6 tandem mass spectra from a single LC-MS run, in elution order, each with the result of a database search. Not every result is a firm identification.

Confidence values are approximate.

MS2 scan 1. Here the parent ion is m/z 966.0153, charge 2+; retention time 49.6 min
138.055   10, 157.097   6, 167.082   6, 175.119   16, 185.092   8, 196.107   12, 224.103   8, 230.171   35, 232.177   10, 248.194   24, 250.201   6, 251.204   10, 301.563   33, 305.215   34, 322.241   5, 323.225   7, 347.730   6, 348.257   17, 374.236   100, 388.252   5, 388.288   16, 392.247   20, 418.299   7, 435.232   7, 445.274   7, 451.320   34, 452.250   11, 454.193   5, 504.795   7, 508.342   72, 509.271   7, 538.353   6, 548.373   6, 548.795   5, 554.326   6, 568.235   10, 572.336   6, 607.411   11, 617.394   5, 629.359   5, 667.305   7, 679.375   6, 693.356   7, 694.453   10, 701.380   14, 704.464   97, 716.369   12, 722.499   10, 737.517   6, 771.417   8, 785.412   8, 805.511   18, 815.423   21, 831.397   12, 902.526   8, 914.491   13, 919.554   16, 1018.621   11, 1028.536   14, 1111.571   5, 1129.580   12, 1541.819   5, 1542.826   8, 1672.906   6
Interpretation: [+304.2071]-SPT[+79.9663]ENVNTPVGK[+304.2071] (confidence 0.60); alternatively [+304.2071]-S[+79.9663]PTENVNTPVGK[+304.2071] (confidence 0.40)
Organism: Mus musculus
Peak annotations (first sequence): y1 at 451.320; y2 at 508.342; y3 at 607.411; y4 at 704.464; y5 at 805.511; y6 at 919.554; y7 at 1018.621; b1 at 392.247; y6-NH3 at 902.526; b3-H3PO4 at 572.336; b4-H3PO4 at 701.380; b5-H3PO4 at 815.423; b6-H3PO4 at 914.491; b7-H3PO4 at 1028.536; b8-H3PO4 at 1129.580; cleaved tag at 305.215

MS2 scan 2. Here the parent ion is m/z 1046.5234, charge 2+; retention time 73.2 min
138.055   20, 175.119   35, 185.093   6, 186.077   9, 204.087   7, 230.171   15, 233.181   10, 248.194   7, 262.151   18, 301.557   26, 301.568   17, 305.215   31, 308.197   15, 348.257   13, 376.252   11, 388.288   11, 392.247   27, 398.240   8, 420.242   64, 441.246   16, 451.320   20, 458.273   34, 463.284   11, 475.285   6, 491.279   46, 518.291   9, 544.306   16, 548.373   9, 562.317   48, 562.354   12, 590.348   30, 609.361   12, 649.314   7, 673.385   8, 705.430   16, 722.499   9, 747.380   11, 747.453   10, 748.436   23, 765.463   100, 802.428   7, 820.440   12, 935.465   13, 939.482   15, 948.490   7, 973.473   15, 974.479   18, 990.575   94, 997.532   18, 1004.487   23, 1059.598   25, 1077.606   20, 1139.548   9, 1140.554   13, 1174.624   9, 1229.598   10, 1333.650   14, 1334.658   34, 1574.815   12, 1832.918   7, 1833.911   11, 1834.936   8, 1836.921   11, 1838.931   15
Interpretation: [+304.2071]-DAVTEDS[+79.9663]PQPPLPSVR (confidence 0.99)
Calculated mass: 2091.0210 Da | Share of listed intensity explained: 58%
Peak annotations: y1 at 175.119; y4 at 458.273; y7 at 765.463; y9 at 990.575; b1 at 420.242; b2 at 491.279; b3 at 590.348; b5 at 820.440; b6 at 935.465; y4-NH3 at 441.246; y7-H2O at 747.453; y7-NH3 at 748.436; y10-H3PO4 at 1059.598; y10-NH3 at 1140.554; y11-H3PO4 at 1174.624; y15-H3PO4 at 1574.815; b4-H2O at 673.385; b5-H2O at 802.428; b7-H3PO4 at 1004.487; b9-H3PO4 at 1229.598; a1 at 392.247; a2 at 463.284; a3 at 562.354; p-H3PO4 2+ at 997.532; int(PS) at 185.093; int(PPL) at 308.197; cleaved tag at 305.215

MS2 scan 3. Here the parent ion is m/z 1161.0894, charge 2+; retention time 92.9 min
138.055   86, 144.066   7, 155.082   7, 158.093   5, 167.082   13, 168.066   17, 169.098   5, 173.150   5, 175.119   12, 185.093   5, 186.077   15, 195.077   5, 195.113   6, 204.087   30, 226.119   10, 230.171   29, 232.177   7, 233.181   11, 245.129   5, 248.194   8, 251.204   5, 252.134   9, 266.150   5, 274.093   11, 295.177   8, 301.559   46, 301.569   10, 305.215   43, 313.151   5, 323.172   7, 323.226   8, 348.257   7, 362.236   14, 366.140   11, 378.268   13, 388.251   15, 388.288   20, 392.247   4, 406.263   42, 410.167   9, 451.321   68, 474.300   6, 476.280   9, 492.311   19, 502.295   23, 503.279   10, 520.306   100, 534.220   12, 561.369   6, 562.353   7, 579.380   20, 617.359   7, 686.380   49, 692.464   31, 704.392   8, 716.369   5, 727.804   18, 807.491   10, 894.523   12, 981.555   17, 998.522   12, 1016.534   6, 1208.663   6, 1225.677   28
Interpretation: [+304.2071]-TNPSPT[+79.9663]NPFSSDLQK[+304.2071] (confidence 0.50); alternatively [+304.2071]-TNPS[+79.9663]PTNPFSSDLQK[+304.2071] (confidence 0.45)
Organism: Mus musculus
Peak annotations (first sequence): y1 at 451.321; y2 at 579.380; y3 at 692.464; y4 at 807.491; y5 at 894.523; y6 at 981.555; y8 at 1225.677; b1 at 406.263; b2 at 520.306; b3 at 617.359; b4 at 704.392; y2-H2O at 561.369; y2-NH3 at 562.353; b2-H2O at 502.295; b2-NH3 at 503.279; b4-H2O at 686.380; b7-H3PO4 at 998.522; a1 at 378.268; a2 at 492.311; int(PS-H2O) at 167.082; int(PS) at 185.093; int(PF) at 245.129; int(PFSSD) at 534.220; cleaved tag at 305.215

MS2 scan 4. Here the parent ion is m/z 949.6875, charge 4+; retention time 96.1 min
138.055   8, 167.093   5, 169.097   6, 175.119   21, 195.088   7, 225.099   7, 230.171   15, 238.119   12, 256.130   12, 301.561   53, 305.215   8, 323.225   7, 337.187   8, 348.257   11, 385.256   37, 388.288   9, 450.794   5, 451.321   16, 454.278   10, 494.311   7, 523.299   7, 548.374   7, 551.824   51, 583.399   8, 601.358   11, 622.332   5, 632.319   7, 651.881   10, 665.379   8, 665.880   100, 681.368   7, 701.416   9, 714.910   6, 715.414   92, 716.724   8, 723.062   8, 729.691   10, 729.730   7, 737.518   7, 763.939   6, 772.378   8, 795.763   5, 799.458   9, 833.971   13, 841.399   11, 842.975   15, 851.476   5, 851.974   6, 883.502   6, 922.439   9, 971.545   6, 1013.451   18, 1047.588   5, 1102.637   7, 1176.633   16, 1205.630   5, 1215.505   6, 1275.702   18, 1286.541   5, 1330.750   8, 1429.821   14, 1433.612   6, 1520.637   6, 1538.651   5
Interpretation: [+304.2071]-K[+304.2071]YSDVEVPASVTGHSFASDGDS[+79.9663]GTC[+58.0055]S[+79.9663]PLR (confidence 0.35); alternatively [+304.2071]-K[+304.2071]YSDVEVPASVTGHSFAS[+79.9663]DGDSGTC[+58.0055]S[+79.9663]PLR (confidence 0.20); alternatively [+304.2071]-K[+304.2071]YSDVEVPASVTGHS[+79.9663]FASDGDSGTC[+58.0055]S[+79.9663]PLR (confidence 0.15); alternatively [+304.2071]-K[+304.2071]YSDVEVPASVTGHSFASDGDSGT[+79.9663]C[+58.0055]S[+79.9663]PLR (confidence 0.10)
Peak annotations (first sequence): y1 at 175.119; y3 at 385.256; b1 at 737.518; b2 2+ at 450.794; b3 2+ at 494.311; b4 at 1102.637; b4 2+ at 551.824; b5 2+ at 601.358; b6 at 1330.750; b6 2+ at 665.880; b7 at 1429.821; b7 2+ at 715.414; b8 2+ at 763.939; b9 2+ at 799.458; b10 2+ at 842.975; b13 2+ at 971.545; y4-H3PO4 at 454.278; b10-H2O 2+ at 833.971; b11-H2O 2+ at 883.502; int(GH-CO) at 167.093; int(PA) at 169.097; int(GH) at 195.088; int(HS) at 225.099; int(PAS-H2O) at 238.119; int(PAS) at 256.130; cleaved tag at 305.215

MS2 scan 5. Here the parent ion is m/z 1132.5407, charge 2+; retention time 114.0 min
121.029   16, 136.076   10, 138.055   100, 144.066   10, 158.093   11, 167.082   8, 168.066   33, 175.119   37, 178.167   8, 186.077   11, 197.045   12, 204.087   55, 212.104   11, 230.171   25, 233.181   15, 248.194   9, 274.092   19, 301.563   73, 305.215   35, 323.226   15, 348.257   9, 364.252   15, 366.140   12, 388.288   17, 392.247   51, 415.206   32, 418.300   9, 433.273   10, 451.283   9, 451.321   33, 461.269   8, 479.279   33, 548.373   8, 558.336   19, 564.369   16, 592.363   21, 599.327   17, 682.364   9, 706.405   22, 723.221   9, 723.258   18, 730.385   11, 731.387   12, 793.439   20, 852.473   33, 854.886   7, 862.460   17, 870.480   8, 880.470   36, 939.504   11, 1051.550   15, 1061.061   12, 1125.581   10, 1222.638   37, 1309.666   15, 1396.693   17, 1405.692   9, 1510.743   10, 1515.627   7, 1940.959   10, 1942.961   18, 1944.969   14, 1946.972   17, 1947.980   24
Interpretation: [+304.2071]-SSLNSSPWSGLM[+15.9949]ALGNS[+79.9663]R (confidence 0.99)
Calculated mass: 2263.0629 Da | Share of listed intensity explained: 33% | Organism: Mus musculus
Peak annotations: y1 at 175.119; b1 at 392.247; b2 at 479.279; b3 at 592.363; b4 at 706.405; b5 at 793.439; b6 at 880.470; y1-NH3 at 158.093; y4-H3PO4 at 415.206; y6-H3PO4 at 599.327; b2-H2O at 461.269; b6-H2O at 862.460; a1 at 364.252; a2 at 451.283; a3 at 564.369; a6 at 852.473; cleaved tag at 305.215

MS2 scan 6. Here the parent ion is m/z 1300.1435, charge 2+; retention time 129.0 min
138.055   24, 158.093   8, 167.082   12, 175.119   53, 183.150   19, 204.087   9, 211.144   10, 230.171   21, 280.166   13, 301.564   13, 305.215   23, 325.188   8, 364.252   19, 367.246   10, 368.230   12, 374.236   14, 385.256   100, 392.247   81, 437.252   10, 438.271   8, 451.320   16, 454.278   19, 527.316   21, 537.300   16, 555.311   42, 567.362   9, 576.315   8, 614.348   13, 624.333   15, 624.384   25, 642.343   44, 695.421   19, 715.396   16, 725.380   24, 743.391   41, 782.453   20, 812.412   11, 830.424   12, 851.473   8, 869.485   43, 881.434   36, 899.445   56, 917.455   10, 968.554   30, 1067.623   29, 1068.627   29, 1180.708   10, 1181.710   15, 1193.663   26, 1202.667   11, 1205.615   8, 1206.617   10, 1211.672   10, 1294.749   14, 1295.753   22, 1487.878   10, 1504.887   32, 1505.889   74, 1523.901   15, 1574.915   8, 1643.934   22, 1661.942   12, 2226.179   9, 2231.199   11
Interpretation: [+304.2071]-SYSTSS[+79.9663]PINIVVSSAGLS[+79.9663]PIR (confidence 0.99)
Calculated mass: 2598.2668 Da | Share of listed intensity explained: 69% | Organism: Mus musculus
Peak annotations: y1 at 175.119; y3 at 385.256; b1 at 392.247; b2 at 555.311; b3 at 642.343; b4 at 743.391; b5 at 830.424; y1-NH3 at 158.093; y3-H2O at 367.246; y3-NH3 at 368.230; y4-H3PO4 at 454.278; y5-H3PO4 at 567.362; y6-H3PO4 at 624.384; y7-H3PO4 at 695.421; y8-H3PO4 at 782.453; y9-H3PO4 at 869.485; y10-H3PO4 at 968.554; y11-H3PO4 at 1067.623; y12-H3PO4 at 1180.708; y13-H3PO4 at 1294.749; y15-H3PO4 at 1504.887; b2-H2O at 537.300; b3-H2O at 624.333; b4-H2O at 725.380; b5-H2O at 812.412; b6-H3PO4 at 899.445; a1 at 364.252; a2 at 527.316; a3 at 614.348; a4 at 715.396; int(PI-CO) at 183.150; int(PI) at 211.144; int(PIN) at 325.188; int(PINI) at 438.271; cleaved tag at 305.215; y11-H3PO4 13C at 1068.627; y13-H3PO4 13C at 1295.753

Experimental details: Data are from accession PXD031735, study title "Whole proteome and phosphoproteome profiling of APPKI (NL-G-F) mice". The analysed material came from Mus musculus. The sample: material: brain. Cleavage enzyme: trypsin. Mass spectrometer Q Exactive HF, fragmentation HCD.